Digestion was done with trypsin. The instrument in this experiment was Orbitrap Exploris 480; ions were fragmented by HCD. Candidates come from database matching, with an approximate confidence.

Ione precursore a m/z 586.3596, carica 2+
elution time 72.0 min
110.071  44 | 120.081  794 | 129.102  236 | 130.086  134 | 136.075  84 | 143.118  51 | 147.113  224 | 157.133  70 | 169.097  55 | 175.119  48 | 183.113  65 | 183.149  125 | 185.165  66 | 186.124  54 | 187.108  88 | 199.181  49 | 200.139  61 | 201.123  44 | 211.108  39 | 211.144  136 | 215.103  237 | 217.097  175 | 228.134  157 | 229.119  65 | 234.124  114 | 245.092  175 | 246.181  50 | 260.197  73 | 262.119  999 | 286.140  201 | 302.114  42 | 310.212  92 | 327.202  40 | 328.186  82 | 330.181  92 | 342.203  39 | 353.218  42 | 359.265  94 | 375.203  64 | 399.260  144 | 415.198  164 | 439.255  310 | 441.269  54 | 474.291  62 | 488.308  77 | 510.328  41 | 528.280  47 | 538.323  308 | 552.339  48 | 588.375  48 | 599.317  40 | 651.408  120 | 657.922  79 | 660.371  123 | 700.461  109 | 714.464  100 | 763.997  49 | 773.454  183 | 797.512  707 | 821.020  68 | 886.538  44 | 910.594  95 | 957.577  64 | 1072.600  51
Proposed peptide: FNLPIVEVIK - firm
Mods: none; Calculated monoisotopic mass: 1170.7012 Da; Order not shown by the fragments: F1-N2, I5-V6
Peak labels:
- y1 +K, 147.11
- y2 +I, 260.20
- y3 +V, 359.27
- y4 +E, 488.31
- y6 +IV, 700.46
- y7 +P, 797.51
- y7²⁺, 399.26
- y8 +L, 910.59
- b2 +FN, 262.12
- b3 +L, 375.20
- y1-H2O, 129.10
- y1-NH3, 130.09
- b2-NH3, 245.09
- a2, 234.12
- internal LP-CO, 183.15
- internal NL-CO, 200.14
- internal VE-CO, 201.12
- internal VE-H2O, 211.11
- internal LP, 211.14
- internal NL, 228.13
- internal VE, 229.12
- internal PIV, 310.21
- internal VEV, 328.19
- internal IVE, 342.20
- internal PIVE, 439.26
- internal IVEV, 441.27
- internal PIVEV, 538.32
- internal PIVEVI, 651.41
- imm F, 120.08